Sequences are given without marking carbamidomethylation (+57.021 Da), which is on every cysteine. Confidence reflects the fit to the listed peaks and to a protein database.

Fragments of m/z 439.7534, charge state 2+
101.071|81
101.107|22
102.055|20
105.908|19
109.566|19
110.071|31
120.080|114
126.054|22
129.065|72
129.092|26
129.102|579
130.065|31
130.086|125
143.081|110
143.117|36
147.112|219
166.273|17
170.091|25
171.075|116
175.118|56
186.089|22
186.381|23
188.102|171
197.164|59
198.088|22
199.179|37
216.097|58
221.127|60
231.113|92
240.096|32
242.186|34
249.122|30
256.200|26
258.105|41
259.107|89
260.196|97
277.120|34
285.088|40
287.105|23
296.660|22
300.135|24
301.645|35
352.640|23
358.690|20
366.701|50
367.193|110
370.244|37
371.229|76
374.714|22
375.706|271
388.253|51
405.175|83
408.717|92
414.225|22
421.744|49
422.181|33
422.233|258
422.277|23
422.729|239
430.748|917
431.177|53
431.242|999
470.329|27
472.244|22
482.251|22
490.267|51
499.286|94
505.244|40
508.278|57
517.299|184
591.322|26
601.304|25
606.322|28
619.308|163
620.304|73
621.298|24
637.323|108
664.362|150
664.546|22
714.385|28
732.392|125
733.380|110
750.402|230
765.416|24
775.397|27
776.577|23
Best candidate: KELTM[+15.9949]IK
Probability: 0.35
Not ruled out: TFLEQIK, 0.20; KLDDFLK, 0.10; KLDDFIK, 0.10
Matched peaks under the best match:
- 431.242: precursor-17^2+
- 430.748: precursor-18^2+
- 129.102: y1-18
- 375.706: y6^2+
- 750.402: y6
- 147.112: y1
- 619.308: b5
- 732.392: b6
- 130.086: y1-17
- 733.380: y6-17
- 367.193: y6-17^2+
- 260.196: y2
- 371.229: b3
- 508.278: y4
- 490.267: y4-18
- 366.701: b6^2+
- 301.645: b5-17^2+
- 242.186: y2-18
- 714.385: b6-18
- 601.304: b5-18
- 101.107: a1
- 102.055: E immonium

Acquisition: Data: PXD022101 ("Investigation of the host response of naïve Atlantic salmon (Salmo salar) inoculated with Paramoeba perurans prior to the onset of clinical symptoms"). Sample source (organism): Salmo salar. Naive Atlantic salmon were challenged with the amoeba Paramoeba perurans, the cause of amoebic gill disease, and gill and serum were sampled from unchallenged controls and at 2, 3, 4, 7, 9, 11 and 14 days post-inoculation (four fish per timepoint). Label-free proteomics compared each timepoint with naive controls to characterise the early host immune response. This deposit holds serum runs only. Sample details: material: blood serum. Peptides were produced with trypsin as the protease. MS/MS on Q Exactive, fragmentation by HCD.